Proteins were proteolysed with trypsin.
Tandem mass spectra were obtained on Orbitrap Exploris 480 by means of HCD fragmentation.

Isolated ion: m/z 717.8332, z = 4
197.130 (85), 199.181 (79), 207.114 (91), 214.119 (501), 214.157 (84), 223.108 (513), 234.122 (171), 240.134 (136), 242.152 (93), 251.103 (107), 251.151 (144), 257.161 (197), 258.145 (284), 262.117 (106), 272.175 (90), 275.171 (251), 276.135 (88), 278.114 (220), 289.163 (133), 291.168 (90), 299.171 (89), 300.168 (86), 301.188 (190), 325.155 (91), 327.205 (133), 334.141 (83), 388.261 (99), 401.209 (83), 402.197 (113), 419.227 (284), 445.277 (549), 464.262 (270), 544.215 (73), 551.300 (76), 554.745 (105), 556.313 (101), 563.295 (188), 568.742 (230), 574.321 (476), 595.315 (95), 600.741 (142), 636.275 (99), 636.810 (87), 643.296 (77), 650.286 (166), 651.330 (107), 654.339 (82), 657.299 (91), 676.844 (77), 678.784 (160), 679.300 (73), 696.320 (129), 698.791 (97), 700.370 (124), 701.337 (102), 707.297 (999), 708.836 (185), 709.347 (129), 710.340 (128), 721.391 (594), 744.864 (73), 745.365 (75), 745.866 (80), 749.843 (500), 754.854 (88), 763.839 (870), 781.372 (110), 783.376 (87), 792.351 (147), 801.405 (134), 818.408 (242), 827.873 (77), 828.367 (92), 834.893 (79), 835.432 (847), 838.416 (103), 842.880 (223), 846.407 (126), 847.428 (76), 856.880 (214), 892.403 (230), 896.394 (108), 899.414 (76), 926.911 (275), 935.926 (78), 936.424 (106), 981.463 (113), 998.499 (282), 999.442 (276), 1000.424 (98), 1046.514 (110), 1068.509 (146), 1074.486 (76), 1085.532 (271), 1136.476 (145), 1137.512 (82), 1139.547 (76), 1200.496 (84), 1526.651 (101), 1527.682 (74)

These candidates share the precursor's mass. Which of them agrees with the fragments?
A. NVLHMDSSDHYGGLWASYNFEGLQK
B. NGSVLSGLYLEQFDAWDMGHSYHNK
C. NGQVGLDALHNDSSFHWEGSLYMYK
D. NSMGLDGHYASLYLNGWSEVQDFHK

NVLHMDSSDHYGGLWASYNFEGLQK, choice A.

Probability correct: 0.99
Marked peaks: [(275.17, "y(2)"), (388.26, "y(3)"), (445.28, "y(4)"), (574.32, "y(5)"), (721.39, "y(6)"), (835.43, "y(7)"), (998.50, "y(8)"), (1085.53, "y(9)"), (1137.51, "y(20)++"), (214.12, "b(2)"), (327.21, "b(3)"), (464.26, "b(4)"), (710.34, "b(6)"), (1136.48, "b(10)"), (568.74, "b(10)++"), (650.29, "b(11)++"), (678.78, "b(12)++"), (707.30, "b(13)++"), (1526.65, "b(14)"), (763.84, "b(14)++"), (856.88, "b(15)++"), (892.40, "b(16)++"), (935.93, "b(17)++"), (1074.49, "b(19)++"), (257.16, "y(2)-H2O"), (258.15, "y(2)-NH3"), (556.31, "y(5)-H2O"), (818.41, "y(7)-NH3"), (981.46, "y(8)-NH3"), (1068.51, "y(9)-NH3"), (1139.55, "y(10)-NH3"), (698.79, "b(13)-NH3++"), (926.91, "b(17)-H2O++"), (214.16, "internal LQ-CO"), (223.11, "internal SY-CO"), (234.12, "internal NF-CO"), (242.15, "internal LQ"), (251.10, "internal SY"), (251.15, "internal LH"), (262.12, "internal NF"), (278.11, "internal YN"), (299.17, "internal GLQ"), (334.14, "internal FEG"), (936.42, "b(17)++ 13C")]